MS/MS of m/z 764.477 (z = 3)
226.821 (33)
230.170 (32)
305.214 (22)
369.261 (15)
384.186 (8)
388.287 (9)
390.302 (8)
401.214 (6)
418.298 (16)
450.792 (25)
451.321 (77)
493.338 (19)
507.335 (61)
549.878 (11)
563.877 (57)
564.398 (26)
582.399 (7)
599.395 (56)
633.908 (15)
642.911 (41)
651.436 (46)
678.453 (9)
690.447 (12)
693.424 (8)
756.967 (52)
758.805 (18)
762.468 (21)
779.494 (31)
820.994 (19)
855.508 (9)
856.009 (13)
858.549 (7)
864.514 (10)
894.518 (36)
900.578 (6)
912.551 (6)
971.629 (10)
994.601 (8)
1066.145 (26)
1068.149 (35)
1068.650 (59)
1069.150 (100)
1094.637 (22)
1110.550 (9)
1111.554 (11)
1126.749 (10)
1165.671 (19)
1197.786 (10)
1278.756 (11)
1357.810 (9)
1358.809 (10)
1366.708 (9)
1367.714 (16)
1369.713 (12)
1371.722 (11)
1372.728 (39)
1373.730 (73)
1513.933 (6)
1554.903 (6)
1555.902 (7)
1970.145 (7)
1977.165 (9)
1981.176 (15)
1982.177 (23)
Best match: [+304.2071]-K[+304.2071]YLLASLDQSLK[+304.2071] [75%]; or [+304.2071]-K[+304.2071]YLIASLDQSLK[+304.2071] [25%]
Leucine and isoleucine cannot be told apart here.
Ion assignments (best match):
226.821 (33) n/a
230.170 (32) n/a
305.214 (22) whole tag
369.261 (15) b(1)++
384.186 (8) n/a
388.287 (9) n/a
390.302 (8) n/a
401.214 (6) n/a
418.298 (16) n/a
450.792 (25) b(2)++
451.321 (77) y(1)
493.338 (19) n/a
507.335 (61) b(3)++
549.878 (11) n/a
563.877 (57) b(4)++
564.398 (26) y(2)
582.399 (7) n/a
599.395 (56) b(5)++
633.908 (15) b(6)-H2O++
642.911 (41) b(6)++
651.436 (46) y(3)
678.453 (9) n/a
690.447 (12) b(7)-H2O++
693.424 (8) n/a
756.967 (52) b(8)++
758.805 (18) precursor-NH3+++
762.468 (21) y(4)-NH3
779.494 (31) y(4)
820.994 (19) b(9)++
855.508 (9) b(10)-H2O++
856.009 (13) b(10)-H2O++ M+1
858.549 (7) n/a
864.514 (10) b(10)++
894.518 (36) y(5)
900.578 (6) b(2)
912.551 (6) n/a
971.629 (10) n/a
994.601 (8) n/a
1066.145 (26) n/a
1068.149 (35) n/a
1068.650 (59) n/a
1069.150 (100) n/a
1094.637 (22) y(7)
1110.550 (9) n/a
1111.554 (11) n/a
1126.749 (10) b(4)
1165.671 (19) y(8)
1197.786 (10) b(5)
1278.756 (11) y(9)
1357.810 (9) n/a
1358.809 (10) n/a
1366.708 (9) n/a
1367.714 (16) n/a
1369.713 (12) n/a
1371.722 (11) n/a
1372.728 (39) n/a
1373.730 (73) n/a
1513.933 (6) n/a
1554.903 (6) y(11)
1555.902 (7) y(11) M+1
1970.145 (7) n/a
1977.165 (9) n/a
1981.176 (15) n/a
1982.177 (23) n/a
Another precursor seems to contribute: [+304.2071]-LFIFSSQPER (2+), giving 401.214 y(3), 678.453 b(3), 912.551 b(5), 1110.550 y(9)

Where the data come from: Cleavage enzyme: trypsin. The mass spectrometer was Orbitrap Fusion Lumos.